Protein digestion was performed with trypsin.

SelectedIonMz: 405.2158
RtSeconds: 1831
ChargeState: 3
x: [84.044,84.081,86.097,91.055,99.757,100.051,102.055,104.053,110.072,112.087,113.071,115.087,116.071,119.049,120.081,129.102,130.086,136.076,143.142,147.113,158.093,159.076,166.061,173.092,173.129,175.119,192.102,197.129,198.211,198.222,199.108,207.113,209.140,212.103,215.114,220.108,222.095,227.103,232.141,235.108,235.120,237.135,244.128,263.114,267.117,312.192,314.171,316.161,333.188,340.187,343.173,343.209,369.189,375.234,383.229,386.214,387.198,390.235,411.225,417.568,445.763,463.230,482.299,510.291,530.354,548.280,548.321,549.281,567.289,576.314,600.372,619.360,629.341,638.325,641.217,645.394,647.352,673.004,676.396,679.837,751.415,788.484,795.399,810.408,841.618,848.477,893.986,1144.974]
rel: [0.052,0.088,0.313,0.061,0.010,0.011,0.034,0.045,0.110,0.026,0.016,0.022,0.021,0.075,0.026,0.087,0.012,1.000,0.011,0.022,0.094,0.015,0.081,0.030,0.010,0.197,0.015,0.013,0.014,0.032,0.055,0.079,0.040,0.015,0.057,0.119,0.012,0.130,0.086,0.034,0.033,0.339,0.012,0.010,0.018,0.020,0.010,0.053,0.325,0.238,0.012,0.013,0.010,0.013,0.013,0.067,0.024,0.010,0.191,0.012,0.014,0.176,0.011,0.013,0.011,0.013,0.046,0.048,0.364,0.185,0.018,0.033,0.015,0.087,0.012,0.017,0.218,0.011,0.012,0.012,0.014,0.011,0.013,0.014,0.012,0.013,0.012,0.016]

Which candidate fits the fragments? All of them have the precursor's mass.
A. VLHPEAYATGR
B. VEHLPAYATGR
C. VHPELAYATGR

(C)

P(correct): 99%
Peak labels: 84.04: immonium E-H2O | 86.10: immonium L/I | 102.06: immonium E | 110.07: immonium H | 112.09: immonium R-NH3 | 136.08: immonium Y | 158.09: y_1-NH3 | 159.08: internal TG | 173.09: internal AT | 175.12: y_1 | 199.11: internal PE-CO | 207.11: internal AY-CO | 209.14: a_2 | 215.11: y_2-NH3 | 227.10: internal PE | 232.14: y_2 | 235.11: internal AY | 235.12: internal HP | 237.14: b_2 | 314.17: internal ELA | 316.16: y_3-NH3 | 333.19: y_3 | 340.19: internal PEL | 386.21: y_4-H2O | 387.20: y_4-NH3 | 411.23: internal PELA | 463.23: b_4 | 548.32: a_5 | 549.28: y_5-H2O | 567.29: y_5 | 576.31: b_5 | 619.36: a_6 | 629.34: b_6-H2O | 638.33: y_6 | 647.35: b_6 | 751.42: y_7 | 810.41: b_7